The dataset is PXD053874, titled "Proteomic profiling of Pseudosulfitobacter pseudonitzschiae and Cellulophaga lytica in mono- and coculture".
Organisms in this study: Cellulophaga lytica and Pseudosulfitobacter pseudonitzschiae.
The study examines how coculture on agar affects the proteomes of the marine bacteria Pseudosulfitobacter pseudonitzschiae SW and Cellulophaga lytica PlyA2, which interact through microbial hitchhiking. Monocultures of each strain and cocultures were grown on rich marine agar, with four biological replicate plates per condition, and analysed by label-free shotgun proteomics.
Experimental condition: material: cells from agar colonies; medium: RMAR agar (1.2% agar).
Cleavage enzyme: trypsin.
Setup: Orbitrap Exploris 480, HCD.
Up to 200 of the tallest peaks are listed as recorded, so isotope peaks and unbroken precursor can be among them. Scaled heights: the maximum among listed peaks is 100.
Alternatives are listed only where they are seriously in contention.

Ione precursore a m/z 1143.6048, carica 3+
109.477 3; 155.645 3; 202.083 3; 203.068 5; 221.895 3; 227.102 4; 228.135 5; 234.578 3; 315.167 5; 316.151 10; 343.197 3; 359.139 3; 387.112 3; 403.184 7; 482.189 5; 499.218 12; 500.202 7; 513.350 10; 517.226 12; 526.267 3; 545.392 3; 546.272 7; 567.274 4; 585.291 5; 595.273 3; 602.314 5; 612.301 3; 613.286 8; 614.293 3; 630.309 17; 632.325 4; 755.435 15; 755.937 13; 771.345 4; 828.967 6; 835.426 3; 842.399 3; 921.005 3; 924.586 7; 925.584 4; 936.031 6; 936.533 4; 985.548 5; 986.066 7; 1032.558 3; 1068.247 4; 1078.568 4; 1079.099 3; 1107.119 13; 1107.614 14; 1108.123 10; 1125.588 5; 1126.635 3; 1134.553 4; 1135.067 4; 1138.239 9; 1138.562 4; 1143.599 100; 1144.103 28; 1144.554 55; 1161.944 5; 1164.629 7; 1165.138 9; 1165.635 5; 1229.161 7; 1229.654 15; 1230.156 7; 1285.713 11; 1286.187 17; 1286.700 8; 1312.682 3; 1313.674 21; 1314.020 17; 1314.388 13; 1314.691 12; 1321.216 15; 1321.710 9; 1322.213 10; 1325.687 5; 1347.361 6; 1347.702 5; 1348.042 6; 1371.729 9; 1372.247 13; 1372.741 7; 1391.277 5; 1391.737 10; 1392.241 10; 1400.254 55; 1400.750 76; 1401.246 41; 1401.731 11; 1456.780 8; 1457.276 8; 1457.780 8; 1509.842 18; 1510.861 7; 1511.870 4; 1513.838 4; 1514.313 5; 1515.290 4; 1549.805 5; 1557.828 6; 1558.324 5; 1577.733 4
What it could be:
1. SDISNIGTALEDGWVITFPQGTTTPWKPLRK (prob. 0.99)
Mods: none
Elemental formula: C156H242N40O47
Cleavages seen: 17 of 30
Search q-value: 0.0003
Protein match: Phospholipid/glycerol acyltransferase (Celly_0202, F0RGL2)
Measured neutral mass: 3427.793 Da
Stretches of unproven order: S1-D2, G13-W14, I16-T17, P19-T24, P25-K27, P28-K31
Ions assigned:
202.083 int. SN
203.068 b2
228.135 int. NI
315.167 int. ISN
316.151 b3
343.197 int. IGTA
359.139 int. DGW
403.184 b4
499.218 b5-18
500.202 b5-17
513.350 y4
517.226 b5
602.314 a6
612.301 b6-18
613.286 b6-17
614.293 b6-17 iso1
630.309 b6
755.435 y13^2
755.937 y13^2 iso1
771.345 b8-17
828.967 y14^2
842.399 b9-17
924.586 y7
925.584 y7 iso1
936.031 y16^2
936.533 y16^2 iso1
985.548 y17^2
1107.119 y19^2
1107.614 y19^2 iso1
1108.123 y19^2 iso2
1143.599 p^3
1164.629 y20^2
1165.138 y20^2 iso1
1165.635 y20^2 iso2
1229.161 y21^2
1229.654 y21^2 iso1
1230.156 y21^2 iso2
1285.713 y22^2
1312.682 y23-17^2
1321.216 y23^2
1321.710 y23^2 iso1
1322.213 y23^2 iso2
1371.729 y24^2
1391.737 y25-17^2
1392.241 y25-17^2 iso1
1400.254 y25^2
1400.750 y25^2 iso1
1401.246 y25^2 iso2
1456.780 y26^2
1457.276 y26^2 iso1
1457.780 y26^2 iso2
1509.842 y13
1513.838 y27^2